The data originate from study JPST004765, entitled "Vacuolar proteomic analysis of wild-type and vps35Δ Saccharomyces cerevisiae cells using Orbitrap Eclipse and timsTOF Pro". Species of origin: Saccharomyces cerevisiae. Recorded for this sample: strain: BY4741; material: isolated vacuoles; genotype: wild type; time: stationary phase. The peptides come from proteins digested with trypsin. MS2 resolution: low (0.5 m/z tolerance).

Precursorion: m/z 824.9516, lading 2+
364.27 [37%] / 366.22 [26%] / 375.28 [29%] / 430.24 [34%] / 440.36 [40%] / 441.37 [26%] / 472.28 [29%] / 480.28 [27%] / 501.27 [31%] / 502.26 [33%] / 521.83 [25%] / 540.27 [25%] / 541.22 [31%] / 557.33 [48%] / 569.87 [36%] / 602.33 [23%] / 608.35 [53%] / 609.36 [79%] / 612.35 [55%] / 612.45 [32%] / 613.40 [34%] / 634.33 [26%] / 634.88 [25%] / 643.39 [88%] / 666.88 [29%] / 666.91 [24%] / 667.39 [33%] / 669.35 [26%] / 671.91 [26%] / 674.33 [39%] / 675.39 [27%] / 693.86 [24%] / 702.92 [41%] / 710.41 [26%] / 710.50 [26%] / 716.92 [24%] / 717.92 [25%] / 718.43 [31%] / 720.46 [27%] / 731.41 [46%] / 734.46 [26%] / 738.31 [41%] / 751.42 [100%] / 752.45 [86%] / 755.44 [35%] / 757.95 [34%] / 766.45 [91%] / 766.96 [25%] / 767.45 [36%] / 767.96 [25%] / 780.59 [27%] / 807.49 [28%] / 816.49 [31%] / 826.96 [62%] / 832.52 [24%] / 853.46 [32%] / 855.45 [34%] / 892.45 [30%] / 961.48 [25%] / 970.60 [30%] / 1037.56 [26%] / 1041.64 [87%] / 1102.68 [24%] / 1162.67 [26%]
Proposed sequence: KVVITAPSSSAPM[Oxidation]FVV
Conf.: 99%
Also possible: n/a
PTMs: oxidation on M13
Elemental formula: C75H125N17O22S
Cleavages seen: 8 of 15
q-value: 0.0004
Source protein: Glyceraldehyde-3-phosphate dehydrogenase 1 (TDH1, P00360)
Protein positions: 116-131
Peak annotations: 766.45 y_7, 1041.64 b_11, 612.35 b_6, 608.35 y_5, 440.36 b_4, 364.27 y_3, 853.46 y_8, 970.60 b_10, 1037.56 y_10, 716.92 b_14^2